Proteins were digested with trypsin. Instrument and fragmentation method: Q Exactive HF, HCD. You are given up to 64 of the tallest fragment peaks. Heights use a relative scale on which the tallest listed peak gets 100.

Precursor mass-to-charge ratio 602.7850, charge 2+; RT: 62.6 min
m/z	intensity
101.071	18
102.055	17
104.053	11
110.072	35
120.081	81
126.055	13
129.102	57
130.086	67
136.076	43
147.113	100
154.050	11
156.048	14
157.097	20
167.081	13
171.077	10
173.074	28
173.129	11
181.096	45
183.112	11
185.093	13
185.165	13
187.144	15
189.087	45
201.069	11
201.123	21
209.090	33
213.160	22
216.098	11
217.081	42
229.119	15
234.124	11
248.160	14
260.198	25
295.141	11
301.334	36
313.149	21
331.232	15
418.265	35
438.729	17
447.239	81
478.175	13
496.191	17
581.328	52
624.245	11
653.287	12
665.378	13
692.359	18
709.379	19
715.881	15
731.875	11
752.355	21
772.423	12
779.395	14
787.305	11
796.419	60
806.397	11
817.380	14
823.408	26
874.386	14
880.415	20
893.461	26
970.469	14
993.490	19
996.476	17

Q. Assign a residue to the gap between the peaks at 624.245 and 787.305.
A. Difference 163.060, in line with tyrosine (Y) (residue mass 163.063).

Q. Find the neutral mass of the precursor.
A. Neutral mass = 2 × (m/z − 1.00728) = 1203.555 Da.

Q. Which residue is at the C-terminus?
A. That is lysine (K).

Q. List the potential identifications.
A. (-17.03)-QPCPSQYSAIK
Confidence: 0.99

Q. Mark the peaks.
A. {"147.113": "y1", "260.198": "y2", "331.232": "y3", "418.265": "y4", "581.328": "y5", "709.379": "y6", "796.419": "y7", "893.461": "y8", "447.239": "y8(2+)", "996.476": "y9", "209.090": "b2", "496.191": "b5", "624.245": "b6", "787.305": "b7", "129.102": "y1-18", "130.086": "y1-17", "692.359": "y6-17", "779.395": "y7-17", "438.729": "y8-17(2+)", "478.175": "b5-18", "181.096": "a2", "157.097": "int. PS-28", "167.081": "int. PS-18", "173.074": "int. PC-28", "185.093": "int. PS", "201.069": "int. PC", "216.098": "int. SQ", "295.141": "int. PSQ-18", "313.149": "int. PSQ", "101.071": "imm Q", "136.076": "imm Y"}

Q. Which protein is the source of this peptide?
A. 3'(2'),5'-bisphosphate nucleotidase 1 (Bpnt1, Q9Z0S1), residues 98 to 108.

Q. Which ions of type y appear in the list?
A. y1, y2, y3, y4, y5, y6, y7, y8 and y9.